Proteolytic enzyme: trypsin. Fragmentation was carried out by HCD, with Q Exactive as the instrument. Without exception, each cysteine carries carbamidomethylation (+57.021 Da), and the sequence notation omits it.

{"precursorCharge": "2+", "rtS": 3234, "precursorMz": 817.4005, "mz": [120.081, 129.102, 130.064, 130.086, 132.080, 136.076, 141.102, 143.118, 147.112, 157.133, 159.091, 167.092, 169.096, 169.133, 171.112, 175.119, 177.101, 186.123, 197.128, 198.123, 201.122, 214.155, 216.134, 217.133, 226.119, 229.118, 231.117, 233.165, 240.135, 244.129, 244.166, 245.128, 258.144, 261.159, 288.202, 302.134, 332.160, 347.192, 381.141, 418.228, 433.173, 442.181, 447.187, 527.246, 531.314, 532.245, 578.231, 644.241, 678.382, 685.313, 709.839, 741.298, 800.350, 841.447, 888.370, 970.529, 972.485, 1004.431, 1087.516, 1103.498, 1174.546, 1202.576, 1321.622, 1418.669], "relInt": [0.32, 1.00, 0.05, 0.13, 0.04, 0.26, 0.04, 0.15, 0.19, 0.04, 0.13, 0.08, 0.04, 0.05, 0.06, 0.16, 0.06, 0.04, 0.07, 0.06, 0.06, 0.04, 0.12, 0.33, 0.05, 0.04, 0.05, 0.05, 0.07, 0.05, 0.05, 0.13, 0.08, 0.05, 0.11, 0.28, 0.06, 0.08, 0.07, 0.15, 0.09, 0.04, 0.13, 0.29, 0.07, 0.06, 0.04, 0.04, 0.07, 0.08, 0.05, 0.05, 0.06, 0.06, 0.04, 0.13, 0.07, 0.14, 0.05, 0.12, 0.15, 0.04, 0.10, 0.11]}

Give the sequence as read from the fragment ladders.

With a charge of 2+, the precursor at m/z 817.4005 amounts to 1632.786 Da as a neutral molecule.

y-ion series, C-terminus onward, starting at 19.018 (water plus a proton):
y1 147.112: +128.094 = K
y3 347.192: +200.080 = maybe A + E; order not shown
y4 418.228: +71.036 = A
y5 531.314: +113.086 = L/I
y6 678.382: +147.068 = F
y7 841.447: +163.065 = Y
y8 972.485: +131.038 = M
y9 1087.516: +115.031 = D
y10 1174.546: +87.030 = S
y11 1321.622: +147.076 = F
y12 1418.669: +97.047 = P
Spacing between the final y ion and MH+: 215.12 = maybe K + S; order not shown

b ions, from the N-terminus, starting at a proton (1.007):
b2 216.134: +215.127 = maybe K + S; order not shown
b 1103.498: +887.364 = an unread stretch

Sequence with mass gaps: {215.127}PFSDMYFLA{200.080}K. I and L are not distinguished.

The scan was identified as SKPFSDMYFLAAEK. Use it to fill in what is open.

The gap of 215.127 is SK, calculated 215.127.
The gap of 200.080 is AE, calculated 200.080.
Peptide mass: 1632.786 Da (calculated).

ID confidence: 99%
Labelled peaks:
129.102 y(1)-H2O
120.081 imm F
136.076 imm Y
147.112 y(1)
1174.546 y(10)
418.228 y(4)
447.187 internal PFSD
130.086 y(1)-NH3
1103.498 b(9)
216.134 b(2)
1418.669 y(12)
1321.622 y(11)
258.144 y(2)-H2O
347.192 y(3)
972.485 y(8)
531.314 y(5)
678.382 y(6)
841.447 y(7)
198.123 b(2)-H2O
332.160 internal PFS
1087.516 y(9)
709.839 y(12)^2+
578.231 internal PFSDM
442.181 internal MYF